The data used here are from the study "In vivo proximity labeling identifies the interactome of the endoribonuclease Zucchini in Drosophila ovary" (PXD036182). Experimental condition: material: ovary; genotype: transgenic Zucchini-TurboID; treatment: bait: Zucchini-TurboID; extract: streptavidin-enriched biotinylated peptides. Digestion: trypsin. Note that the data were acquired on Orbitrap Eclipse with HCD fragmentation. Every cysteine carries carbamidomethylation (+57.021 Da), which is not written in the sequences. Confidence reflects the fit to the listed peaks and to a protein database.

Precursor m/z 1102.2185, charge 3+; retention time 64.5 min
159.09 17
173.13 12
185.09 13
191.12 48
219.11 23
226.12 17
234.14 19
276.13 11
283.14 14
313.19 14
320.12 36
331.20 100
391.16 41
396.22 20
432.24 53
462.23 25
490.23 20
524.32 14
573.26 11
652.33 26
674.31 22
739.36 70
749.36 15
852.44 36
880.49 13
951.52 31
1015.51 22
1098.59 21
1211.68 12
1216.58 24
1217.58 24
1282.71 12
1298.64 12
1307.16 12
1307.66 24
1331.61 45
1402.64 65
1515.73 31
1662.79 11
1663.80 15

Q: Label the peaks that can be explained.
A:
| m/z | ion |
|---|---|
| 331.20 | y3 |
| 739.36 | y7 |
| 1402.64 | y13 |
| 432.24 | y4 |
| 191.12 | a2 |
| 1331.61 | y12 |
| 391.16 | b4 |
| 852.44 | y8 |
| 320.12 | internal FGD |
| 1515.73 | y14 |
| 652.33 | y6 |
| 462.23 | a5 |
| 1217.58 | y11 iso1 |
| 1216.58 | y11 |
| 1307.66 | y24²⁺ iso1 |
| 219.11 | b2 |
| 674.31 | b7-H2O |
| 1015.51 | y9 |
| 490.23 | b5 |
| 396.22 | internal PQGL |
| 234.14 | y2 |
| 226.12 | internal PQ |
| 1663.80 | y15 iso1 |
| 524.32 | internal PQGLK |
| 313.19 | y3-H2O |
| 283.14 | internal PQG |
| 185.09 | internal PS |
| 1298.64 | y24-NH3²⁺ |
| 1307.16 | y24²⁺ |
| 276.13 | b3 |
| 1662.79 | y15 |
| 573.26 | b6-H2O |

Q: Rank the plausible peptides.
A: AFGDVTTPQGLKELNAFLADNSYISGYTPSK (confidence 99%)